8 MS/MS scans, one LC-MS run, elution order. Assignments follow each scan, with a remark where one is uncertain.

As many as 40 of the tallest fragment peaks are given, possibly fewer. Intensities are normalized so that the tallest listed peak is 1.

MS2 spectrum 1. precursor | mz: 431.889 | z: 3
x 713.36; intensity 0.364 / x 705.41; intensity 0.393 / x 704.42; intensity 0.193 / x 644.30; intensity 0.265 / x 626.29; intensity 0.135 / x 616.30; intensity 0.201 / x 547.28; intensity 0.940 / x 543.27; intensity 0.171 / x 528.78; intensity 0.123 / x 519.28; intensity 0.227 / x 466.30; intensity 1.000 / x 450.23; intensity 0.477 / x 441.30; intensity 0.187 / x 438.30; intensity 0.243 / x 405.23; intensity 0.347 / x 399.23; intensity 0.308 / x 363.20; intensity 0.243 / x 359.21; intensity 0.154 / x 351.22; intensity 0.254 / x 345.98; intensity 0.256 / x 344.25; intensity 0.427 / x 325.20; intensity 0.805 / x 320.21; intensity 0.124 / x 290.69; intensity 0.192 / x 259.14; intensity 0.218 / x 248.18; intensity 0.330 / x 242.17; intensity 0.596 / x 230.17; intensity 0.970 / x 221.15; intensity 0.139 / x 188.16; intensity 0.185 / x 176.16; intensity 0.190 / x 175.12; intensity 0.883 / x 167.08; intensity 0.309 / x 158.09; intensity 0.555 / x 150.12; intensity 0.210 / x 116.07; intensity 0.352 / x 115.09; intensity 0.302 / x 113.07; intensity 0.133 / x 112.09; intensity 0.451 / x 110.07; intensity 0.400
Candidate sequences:
* (+229.16)-PRPS(+79.97)PSSTR [firm]
Labelled peaks:
112.09	R-NH3 immonium
158.09	y1-NH3
175.12	y1
230.17	cleaved tag
242.17	b2++
259.14	y2-NH3
290.69	b3++
325.20	b4-H3PO4++
363.20	y3
399.23	prec-H3PO4+++
450.23	y4
466.30	b2-NH3
547.28	y5
616.30	y6-H3PO4
713.36	y7-H3PO4

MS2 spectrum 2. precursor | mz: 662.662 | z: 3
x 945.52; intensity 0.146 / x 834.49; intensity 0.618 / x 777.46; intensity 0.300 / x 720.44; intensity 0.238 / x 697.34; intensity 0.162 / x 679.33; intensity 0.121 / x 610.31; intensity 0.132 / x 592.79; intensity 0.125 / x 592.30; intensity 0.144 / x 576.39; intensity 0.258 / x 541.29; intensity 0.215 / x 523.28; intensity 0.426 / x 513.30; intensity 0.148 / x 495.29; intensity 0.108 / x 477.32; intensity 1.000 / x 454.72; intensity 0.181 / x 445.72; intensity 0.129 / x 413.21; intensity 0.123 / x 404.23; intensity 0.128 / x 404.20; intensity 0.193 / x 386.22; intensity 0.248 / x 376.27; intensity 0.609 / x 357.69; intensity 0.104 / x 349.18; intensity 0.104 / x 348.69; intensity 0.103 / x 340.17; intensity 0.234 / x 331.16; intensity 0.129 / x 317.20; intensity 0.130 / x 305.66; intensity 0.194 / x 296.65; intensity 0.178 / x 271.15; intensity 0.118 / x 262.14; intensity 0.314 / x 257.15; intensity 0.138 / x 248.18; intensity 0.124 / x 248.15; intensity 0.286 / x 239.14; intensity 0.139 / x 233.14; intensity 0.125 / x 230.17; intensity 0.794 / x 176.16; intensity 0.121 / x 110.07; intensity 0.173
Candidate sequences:
* (+229.16)-SSHS(+79.97)SQTQGGGSVTK(+229.16) [good]
* (+229.16)-SSHSS(+79.97)QTQGGGSVTK(+229.16) [speculative]
Localization is not certain.
Labelled peaks, assuming the first:
110.07	H immonium
230.17	cleaved tag
262.14	b3-H2O++
271.15	b3++
305.66	b4-H3PO4++
317.20	b1
349.18	b5-H3PO4++
376.27	y1
386.22	b2-H2O
404.23	b2
413.21	b6-H3PO4++
477.32	y2
513.30	a3
523.28	b3-H2O
541.29	b3
576.39	y3
610.31	b4-H3PO4
697.34	b5-H3PO4
720.44	y5
777.46	y6
834.49	y7
945.52	y8-NH3

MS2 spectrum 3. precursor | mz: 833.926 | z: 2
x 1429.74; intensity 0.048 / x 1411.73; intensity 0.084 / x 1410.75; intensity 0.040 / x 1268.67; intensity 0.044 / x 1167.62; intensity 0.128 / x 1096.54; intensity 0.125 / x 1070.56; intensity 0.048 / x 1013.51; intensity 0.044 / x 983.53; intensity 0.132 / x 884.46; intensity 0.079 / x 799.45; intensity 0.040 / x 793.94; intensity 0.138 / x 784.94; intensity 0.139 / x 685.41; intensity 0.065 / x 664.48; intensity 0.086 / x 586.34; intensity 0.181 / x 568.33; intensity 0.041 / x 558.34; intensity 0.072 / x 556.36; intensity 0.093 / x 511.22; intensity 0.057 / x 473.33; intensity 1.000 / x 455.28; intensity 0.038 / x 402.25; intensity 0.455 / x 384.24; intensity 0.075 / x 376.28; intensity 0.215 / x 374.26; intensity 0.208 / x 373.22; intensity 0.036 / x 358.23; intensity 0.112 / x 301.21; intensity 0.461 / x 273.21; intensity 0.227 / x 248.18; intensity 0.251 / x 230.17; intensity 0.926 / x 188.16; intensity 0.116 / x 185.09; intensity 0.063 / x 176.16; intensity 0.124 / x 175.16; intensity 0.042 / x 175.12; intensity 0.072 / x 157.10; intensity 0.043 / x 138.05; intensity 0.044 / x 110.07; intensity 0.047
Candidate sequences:
* (+229.16)-ATPSPSNET(+79.97)PK(+229.16) [firm]
Labelled peaks:
157.10	int. PS-CO
185.09	int. PS
230.17	cleaved tag
273.21	a1
301.21	b1
374.26	a2
376.28	y1
384.24	b2-H2O
402.25	b2
473.33	y2
556.36	y3-H3PO4
558.34	a4
568.33	b4-H2O
586.34	b4
685.41	y4-H3PO4
784.94	prec-H3PO4++
799.45	y5-H3PO4
884.46	b7
983.53	y7-H3PO4
1013.51	b8
1070.56	y8-H3PO4
1096.54	b9-H3PO4
1167.62	y9-H3PO4
1268.67	y10-H3PO4

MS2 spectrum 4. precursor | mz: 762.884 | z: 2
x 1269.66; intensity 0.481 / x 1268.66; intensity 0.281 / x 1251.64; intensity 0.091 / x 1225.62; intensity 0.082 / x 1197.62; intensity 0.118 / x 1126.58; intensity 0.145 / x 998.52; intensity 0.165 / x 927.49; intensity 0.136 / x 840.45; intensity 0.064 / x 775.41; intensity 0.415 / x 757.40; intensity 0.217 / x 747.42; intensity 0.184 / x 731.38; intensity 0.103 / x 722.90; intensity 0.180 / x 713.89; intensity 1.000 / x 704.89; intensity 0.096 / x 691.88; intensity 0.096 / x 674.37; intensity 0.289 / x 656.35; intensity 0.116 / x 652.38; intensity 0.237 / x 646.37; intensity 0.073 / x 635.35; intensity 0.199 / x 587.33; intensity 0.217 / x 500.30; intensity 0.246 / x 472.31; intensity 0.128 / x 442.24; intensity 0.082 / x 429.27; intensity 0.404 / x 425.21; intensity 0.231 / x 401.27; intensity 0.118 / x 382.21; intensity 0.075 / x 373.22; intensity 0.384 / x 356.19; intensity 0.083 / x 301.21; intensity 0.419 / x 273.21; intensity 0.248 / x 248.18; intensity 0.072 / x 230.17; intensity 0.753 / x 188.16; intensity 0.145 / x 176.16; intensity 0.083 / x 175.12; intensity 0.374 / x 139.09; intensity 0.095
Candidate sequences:
* (+229.16)-AQASSTPLS(+79.97)PTR [firm]
Labelled peaks:
175.12	y1
230.17	cleaved tag
273.21	a1
301.21	b1
356.19	y3-NH3
373.22	y3
401.27	a2
429.27	b2
442.24	y4-H3PO4
472.31	a3
500.30	b3
587.33	b4
646.37	a5
652.38	y6-H3PO4
656.35	b5-H2O
674.37	b5
713.89	prec-H3PO4++
747.42	a6
757.40	b6-H2O
775.41	b6
840.45	y8-H3PO4
927.49	y9-H3PO4
998.52	y10-H3PO4
1126.58	y11-H3PO4

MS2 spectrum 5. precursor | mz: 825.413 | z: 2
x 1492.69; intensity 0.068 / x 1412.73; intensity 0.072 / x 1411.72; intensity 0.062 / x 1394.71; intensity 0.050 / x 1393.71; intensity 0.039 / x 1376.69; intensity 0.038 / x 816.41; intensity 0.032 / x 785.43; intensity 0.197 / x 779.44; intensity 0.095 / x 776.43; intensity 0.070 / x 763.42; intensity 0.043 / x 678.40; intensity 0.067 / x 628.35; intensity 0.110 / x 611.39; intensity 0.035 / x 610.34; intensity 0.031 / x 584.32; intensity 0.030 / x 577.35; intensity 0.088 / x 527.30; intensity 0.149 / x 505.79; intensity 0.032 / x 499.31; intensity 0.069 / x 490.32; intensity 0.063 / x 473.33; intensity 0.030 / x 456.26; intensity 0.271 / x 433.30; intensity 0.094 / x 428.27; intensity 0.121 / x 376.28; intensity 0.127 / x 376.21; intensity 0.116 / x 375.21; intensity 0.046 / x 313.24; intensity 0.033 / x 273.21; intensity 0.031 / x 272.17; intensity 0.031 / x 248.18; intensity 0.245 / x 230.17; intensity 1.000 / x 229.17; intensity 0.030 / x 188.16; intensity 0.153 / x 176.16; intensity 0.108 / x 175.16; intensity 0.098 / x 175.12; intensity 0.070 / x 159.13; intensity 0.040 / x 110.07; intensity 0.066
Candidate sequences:
* (+229.16)-PEATY(+79.97)TTSGGK(+229.16) [good]
* (+229.16)-PEAT(+79.97)YTTSGGK(+229.16) [speculative]
Localization is not certain.
Labelled peaks, assuming the first:
230.17	cleaved tag
376.28	y1
428.27	a2
433.30	y2
456.26	b2
490.32	y3
499.31	a3
527.30	b3
577.35	y4
610.34	b4-H2O
628.35	b4
678.40	y5
776.43	prec-H3PO4++
779.44	y6
816.41	prec-H2O++

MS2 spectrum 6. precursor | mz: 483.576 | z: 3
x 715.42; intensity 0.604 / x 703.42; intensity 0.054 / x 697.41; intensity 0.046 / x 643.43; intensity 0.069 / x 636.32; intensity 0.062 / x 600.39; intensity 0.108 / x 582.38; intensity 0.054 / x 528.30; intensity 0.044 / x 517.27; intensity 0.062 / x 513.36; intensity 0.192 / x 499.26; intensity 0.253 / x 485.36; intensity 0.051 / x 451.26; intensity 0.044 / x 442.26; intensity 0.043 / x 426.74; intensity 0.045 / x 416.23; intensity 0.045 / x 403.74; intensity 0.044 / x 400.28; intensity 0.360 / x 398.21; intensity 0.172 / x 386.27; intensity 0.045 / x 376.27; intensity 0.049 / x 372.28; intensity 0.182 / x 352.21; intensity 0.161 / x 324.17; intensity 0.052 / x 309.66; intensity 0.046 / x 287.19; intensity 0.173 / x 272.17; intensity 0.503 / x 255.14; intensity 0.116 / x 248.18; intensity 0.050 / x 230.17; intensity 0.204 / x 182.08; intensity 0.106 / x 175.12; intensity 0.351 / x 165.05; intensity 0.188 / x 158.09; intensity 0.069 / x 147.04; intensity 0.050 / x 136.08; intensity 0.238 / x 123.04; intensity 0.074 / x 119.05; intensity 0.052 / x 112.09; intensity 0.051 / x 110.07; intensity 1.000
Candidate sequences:
* (+229.16)-GLLSNHTGS(+79.97)PR at M+1 [fair]
* (+229.16)-GLLSNHT(+79.97)GSPR at M+1 [speculative]
Localization is not certain.
Labelled peaks, assuming the first:
110.07	H immonium
112.09	R-NH3 immonium
158.09	y1-NH3
175.12	y1
230.17	cleaved tag
255.14	y2-NH3
272.17	y2
287.19	b1
372.28	a2
398.21	y4-H3PO4
400.28	b2
485.36	a3
499.26	y5-H3PO4
513.36	b3
582.38	b4-H2O
600.39	b4
636.32	y6-H3PO4
697.41	b5-NH3

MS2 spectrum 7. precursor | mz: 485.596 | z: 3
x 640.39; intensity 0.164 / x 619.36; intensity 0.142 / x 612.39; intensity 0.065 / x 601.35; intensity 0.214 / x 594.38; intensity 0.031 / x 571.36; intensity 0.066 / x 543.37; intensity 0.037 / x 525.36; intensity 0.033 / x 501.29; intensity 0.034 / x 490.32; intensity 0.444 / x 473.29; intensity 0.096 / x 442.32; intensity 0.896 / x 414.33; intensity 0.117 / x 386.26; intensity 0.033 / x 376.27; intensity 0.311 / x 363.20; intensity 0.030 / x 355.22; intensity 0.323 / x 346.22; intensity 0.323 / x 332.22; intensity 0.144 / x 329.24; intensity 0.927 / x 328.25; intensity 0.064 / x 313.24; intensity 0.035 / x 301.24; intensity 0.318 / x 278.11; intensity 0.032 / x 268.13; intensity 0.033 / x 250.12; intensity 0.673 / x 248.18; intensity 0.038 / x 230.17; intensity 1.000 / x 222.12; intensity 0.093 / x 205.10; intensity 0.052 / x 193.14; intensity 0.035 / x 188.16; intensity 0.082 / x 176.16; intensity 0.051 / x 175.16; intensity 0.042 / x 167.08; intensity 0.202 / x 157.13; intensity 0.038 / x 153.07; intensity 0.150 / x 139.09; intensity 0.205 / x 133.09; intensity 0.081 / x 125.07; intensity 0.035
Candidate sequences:
* (+229.16)-VLES(+79.97)PENK(+229.16) at M+1 [firm]
Labelled peaks:
230.17	cleaved tag
301.24	a1
329.24	b1
376.27	y1
414.33	a2
442.32	b2
473.29	y2-NH3
490.32	y2
543.37	a3
571.36	b3
601.35	y3-H2O
619.36	y3
640.39	b4-H3PO4

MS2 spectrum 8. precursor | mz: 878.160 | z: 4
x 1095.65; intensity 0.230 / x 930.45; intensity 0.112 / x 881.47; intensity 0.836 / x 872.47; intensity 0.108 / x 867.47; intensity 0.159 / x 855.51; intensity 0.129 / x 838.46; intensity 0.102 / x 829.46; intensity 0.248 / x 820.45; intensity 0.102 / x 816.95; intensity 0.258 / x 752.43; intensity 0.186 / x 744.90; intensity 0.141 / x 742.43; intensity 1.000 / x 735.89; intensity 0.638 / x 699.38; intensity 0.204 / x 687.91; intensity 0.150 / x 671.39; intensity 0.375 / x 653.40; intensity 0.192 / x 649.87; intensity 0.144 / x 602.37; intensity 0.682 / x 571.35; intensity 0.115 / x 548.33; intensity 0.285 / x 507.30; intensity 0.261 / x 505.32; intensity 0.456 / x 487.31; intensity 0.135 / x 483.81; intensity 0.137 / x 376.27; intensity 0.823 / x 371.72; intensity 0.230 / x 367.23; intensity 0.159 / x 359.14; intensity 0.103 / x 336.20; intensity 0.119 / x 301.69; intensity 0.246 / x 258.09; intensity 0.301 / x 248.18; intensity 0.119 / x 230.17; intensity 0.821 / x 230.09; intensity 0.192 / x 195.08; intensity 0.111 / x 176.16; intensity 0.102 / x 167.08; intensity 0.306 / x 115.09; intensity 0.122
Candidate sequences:
* (+229.16)-HIK(+229.16)EEPLS(+79.97)EEEPC(+57.02)TS(+79.97)TAIAS(+79.97)PEK(+229.16) [tentative]
* (+229.16)-HIK(+229.16)EEPLS(+79.97)EEEPC(+57.02)T(+79.97)STAIAS(+79.97)PEK(+229.16) [speculative]
* (+229.16)-HIK(+229.16)EEPLS(+79.97)EEEPC(+57.02)TST(+79.97)AIAS(+79.97)PEK(+229.16) [speculative]
Localization is not certain.
Labelled peaks, assuming the first:
230.09	int. PC(+57.02)-CO
230.17	cleaved tag
258.09	int. PC(+57.02)
301.69	y3++
336.20	y4-H3PO4++
359.14	int. PC(+57.02)T
367.23	b1
371.72	y5-H3PO4++
376.27	y1
483.81	b4++
487.31	y2-H2O
505.32	y2
548.33	b5++
602.37	y3
653.40	b7++
671.39	y4-H3PO4
687.91	b8-H3PO4++
742.43	y5-H3PO4
752.43	b9-H3PO4++
816.95	b10-H3PO4++
855.51	y6-H3PO4
881.47	b11-H3PO4++
930.45	b11++
1095.65	b5

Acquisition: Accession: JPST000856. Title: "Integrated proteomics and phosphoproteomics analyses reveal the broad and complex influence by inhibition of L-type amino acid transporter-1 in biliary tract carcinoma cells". The material is from Homo sapiens. Sample details: strain: KKU-213; material: biliary tract cancer cells; extract: IMAC phosphopeptide enrichment. The proteins had been digested by trypsin. The mass spectrometer was Q Exactive.